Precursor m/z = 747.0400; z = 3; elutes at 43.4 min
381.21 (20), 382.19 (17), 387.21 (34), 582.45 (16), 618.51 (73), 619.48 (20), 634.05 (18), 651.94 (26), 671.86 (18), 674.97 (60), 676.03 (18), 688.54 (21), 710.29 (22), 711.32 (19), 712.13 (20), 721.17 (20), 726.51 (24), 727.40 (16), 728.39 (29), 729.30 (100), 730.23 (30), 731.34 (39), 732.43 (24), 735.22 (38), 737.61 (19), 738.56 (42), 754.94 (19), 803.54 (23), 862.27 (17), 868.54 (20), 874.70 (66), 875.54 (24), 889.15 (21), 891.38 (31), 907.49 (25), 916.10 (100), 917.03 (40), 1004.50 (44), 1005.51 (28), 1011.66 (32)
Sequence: GFGFPQSGLITENC[Carbamidomethyl]ITEVAAK - fairly confident, 90%
Calculated monoisotopic mass: 2238.0991 Da
Explained intensity: 37%
Backbone bonds with an ion: 7 of 20
Neutral mass: 2238.098 Da
Residues the ladder does not order: G1-F4, P5-Q6, G8-I10, T11-E12, N13-C14, I15-A19, A20-K21
Peak labels:
  618.51 y11(2+)
  674.97 y12(2+) or b13(2+)
  721.17 b7
  731.34 y7 or y13(2+)
  754.94 b14(2+)
  803.54 y15(2+)
  891.38 y8 or b9
  916.10 y17(2+)
  1004.50 b10
  1005.51 y9
  1011.66 b19(2+)

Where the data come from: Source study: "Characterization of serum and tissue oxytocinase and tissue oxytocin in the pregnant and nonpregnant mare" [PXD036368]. Sample source (organism): Equus caballus. Tissue homogenized in RIPA buffer, SDS-PAGE, gel bands excised, in-gel trypsin digestion; nanoLC on PepMap C18 with a 60 min gradient, Orbitrap Fusion positive mode, DDA with CID ion-trap MS/MS. The sample was digested using trypsin. The peptides were measured on Orbitrap Fusion. Fragment m/z values are accurate only to about 0.5.